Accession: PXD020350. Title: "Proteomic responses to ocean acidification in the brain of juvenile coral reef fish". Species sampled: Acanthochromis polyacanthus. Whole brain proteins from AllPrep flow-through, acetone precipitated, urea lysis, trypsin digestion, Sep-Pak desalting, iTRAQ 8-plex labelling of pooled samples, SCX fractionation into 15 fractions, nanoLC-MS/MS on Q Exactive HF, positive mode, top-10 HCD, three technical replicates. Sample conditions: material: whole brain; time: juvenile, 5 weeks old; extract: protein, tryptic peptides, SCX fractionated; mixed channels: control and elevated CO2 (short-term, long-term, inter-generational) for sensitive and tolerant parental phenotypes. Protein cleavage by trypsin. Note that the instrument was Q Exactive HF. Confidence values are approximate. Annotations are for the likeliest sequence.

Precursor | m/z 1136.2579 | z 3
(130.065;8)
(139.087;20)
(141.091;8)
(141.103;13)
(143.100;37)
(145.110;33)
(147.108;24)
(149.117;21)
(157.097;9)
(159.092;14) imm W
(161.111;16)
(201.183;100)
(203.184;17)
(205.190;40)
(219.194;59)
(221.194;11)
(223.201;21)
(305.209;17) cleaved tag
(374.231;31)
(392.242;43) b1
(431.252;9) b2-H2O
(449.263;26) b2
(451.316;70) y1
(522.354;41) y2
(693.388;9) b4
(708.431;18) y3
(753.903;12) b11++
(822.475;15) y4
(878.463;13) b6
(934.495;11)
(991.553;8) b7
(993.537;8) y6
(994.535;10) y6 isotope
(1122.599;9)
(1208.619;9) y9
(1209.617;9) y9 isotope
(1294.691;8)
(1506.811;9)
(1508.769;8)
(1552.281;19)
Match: (itraq8)-SGPFGQLFRPDNFVFGQSGAGNNWAK(itraq8), probability 0.45 or (itraq8)-SGPFGQIFRPDNFVFGQSGAGNNWAK(itraq8), probability 0.45
Measured neutral mass: 3405.752 Da